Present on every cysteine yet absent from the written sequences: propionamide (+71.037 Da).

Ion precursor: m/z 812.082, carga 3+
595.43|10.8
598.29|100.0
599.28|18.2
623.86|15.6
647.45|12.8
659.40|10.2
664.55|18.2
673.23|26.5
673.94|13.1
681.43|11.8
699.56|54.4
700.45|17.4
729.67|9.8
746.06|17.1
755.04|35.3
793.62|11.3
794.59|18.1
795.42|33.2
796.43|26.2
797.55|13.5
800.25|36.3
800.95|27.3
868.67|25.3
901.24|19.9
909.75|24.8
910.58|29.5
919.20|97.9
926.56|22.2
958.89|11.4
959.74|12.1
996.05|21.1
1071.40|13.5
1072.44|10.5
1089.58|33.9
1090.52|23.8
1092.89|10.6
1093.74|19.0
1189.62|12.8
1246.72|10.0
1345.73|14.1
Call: YRDLVESLNVGVYINTPGPDGR, 0.90
Modifications: none; Cleavages seen: 8 of 21; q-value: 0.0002; Measured neutral mass: 2433.224 Da; Stretches of unproven order: Y1-V5, E6-V10, I14-N15, P17-G18, P19-R22
Assignments: y6 598.29, y7 699.56, y9 926.56, y10 1089.58, b5 647.45, b10 1189.62, b11 1246.72, b12 1345.73, b13^2+ 755.04, b15^2+ 868.67, b16^2+ 919.20, b18^2+ 996.05, y8-H2O 795.42, b13-H2O^2+ 746.06, y13^2+ or b12^2+ 673.23, y6 13C 599.28, y7 13C 700.45

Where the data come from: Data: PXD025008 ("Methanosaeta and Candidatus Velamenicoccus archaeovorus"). Sample details: run type: fraction series; organism: Methanosaeta and Candidatus Velamenicoccus archaeovorus (enrichment culture); material: cells; medium: methanogenic medium with limonene as carbon source; extract: 10 000 S pellet (10kS cells); fraction: gel slice 02. Enzyme: trypsin. Acquisition: CID on LTQ Orbitrap Velos. Fragments were measured at unit resolution, so match them within 0.5 m/z.